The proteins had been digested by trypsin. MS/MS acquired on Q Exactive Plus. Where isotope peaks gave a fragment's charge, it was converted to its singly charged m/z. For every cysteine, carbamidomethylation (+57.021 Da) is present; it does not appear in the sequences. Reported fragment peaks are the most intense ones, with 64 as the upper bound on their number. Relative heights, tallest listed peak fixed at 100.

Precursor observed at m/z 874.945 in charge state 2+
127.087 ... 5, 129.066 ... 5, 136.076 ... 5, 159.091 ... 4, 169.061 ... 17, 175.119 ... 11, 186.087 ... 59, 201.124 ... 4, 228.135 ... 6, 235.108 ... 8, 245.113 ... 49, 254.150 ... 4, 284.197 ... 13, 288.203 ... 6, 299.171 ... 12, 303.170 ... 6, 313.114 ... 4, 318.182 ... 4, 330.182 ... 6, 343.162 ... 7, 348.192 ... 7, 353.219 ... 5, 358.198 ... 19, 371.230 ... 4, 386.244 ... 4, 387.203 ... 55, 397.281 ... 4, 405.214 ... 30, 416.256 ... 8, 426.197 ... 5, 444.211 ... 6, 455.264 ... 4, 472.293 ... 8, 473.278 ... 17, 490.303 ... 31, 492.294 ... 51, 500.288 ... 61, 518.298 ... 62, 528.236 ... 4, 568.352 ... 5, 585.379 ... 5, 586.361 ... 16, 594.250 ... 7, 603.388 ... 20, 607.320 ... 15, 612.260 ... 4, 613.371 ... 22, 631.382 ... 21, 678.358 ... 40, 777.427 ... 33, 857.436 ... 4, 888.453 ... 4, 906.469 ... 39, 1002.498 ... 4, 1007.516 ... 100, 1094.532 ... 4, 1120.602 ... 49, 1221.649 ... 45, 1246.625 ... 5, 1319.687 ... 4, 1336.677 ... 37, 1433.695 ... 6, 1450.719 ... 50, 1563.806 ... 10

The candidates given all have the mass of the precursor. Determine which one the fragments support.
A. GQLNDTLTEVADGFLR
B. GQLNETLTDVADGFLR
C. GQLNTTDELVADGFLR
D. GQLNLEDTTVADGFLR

Answer A: GQLNDTLTEVADGFLR. Totals of matched b and y ions: 16 for A, 12 for B, 11 for C and 12 for D.

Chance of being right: 99%
Fragment ions: y(1) 175.119, y(2) 288.203, y(4) 492.294, y(5) 607.320, y(6) 678.358, y(7) 777.427, y(8) 906.469, y(9) 1007.516, y(10) 1120.602, y(11) 1221.649, y(12) 1336.677, y(13) 1450.719, y(14) 1563.806, b(2) 186.087, b(3) 299.171, b(5) 528.236, y(8)-H2O 888.453, y(13)-NH3 1433.695, b(2)-NH3 169.061, b(6)-NH3 612.260, internal-LN 228.135, internal-GFL 318.182, internal-LND 343.162, internal-LNDT 444.211